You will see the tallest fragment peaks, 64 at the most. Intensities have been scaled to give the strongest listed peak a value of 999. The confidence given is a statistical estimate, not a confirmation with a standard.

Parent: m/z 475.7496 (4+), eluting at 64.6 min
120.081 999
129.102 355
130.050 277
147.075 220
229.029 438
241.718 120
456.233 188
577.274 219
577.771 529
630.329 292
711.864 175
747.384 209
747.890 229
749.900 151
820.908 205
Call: KKSVTDSIRDEYAFLQ (highly likely, 90%)
Modifications: none; Precursor error: -2.4 ppm; Intensity explained: 64%; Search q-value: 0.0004; Protein's organism: Homo sapiens
Fragment matches: {"120.081": "imm. F", "129.102": "b2^2", "130.050": "y1-17", "147.075": "y1", "630.329": "b11^2", "711.864": "b12^2", "747.384": "b13^2", "747.890": "b13^2 isotope", "820.908": "b14^2"}

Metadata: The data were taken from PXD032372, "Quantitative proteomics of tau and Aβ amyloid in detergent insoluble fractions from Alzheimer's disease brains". Organism of origin: Homo sapiens. Experimental condition: material: frontal cortex; clinical group: Alzheimer's disease. The proteins had been digested by Lys-N. Spectra were recorded on Orbitrap Eclipse using HCD fragmentation.